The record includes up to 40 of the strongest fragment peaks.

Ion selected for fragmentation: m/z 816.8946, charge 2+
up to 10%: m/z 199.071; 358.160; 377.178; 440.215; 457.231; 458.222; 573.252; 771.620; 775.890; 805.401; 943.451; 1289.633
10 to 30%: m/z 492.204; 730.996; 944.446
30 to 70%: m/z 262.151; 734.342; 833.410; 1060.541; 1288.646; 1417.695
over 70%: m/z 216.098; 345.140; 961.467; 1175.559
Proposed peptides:
  SQELDVQVK[GG]DDSR (confident)
Modified residues: a diglycine remnant of ubiquitin on K9
Formula: C65H109N21O28
Theoretical neutral mass: 1631.7751 Da
Precursor error: -0.3 ppm
Source protein: Extended synaptotagmin-1 (Esyt1, Q3U7R1)
Organism: Mus musculus
Peak annotations: 199.071 b2-NH3; 216.098 b2; 262.151 y2; 345.140 b3; 358.160 internal ELD; 377.178 y3; 440.215 b4-H2O; 457.231 internal ELDV; 458.222 b4; 492.204 y4; 573.252 b5; 734.342 y5; 833.410 y6; 943.451 y7-H2O; 944.446 y7-NH3; 961.467 y7; 1060.541 y8; 1175.559 y9; 1288.646 y10; 1417.695 y11

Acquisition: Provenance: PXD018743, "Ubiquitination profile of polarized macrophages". The sample was prepared from Mus musculus. The sample: material: macrophages; treatment: lipopolysaccharide; extract: K-ε-GG ubiquitin remnant peptide enrichment. The proteins had been digested by trypsin. The measurements used Q Exactive as the mass spectrometer and HCD for fragmentation.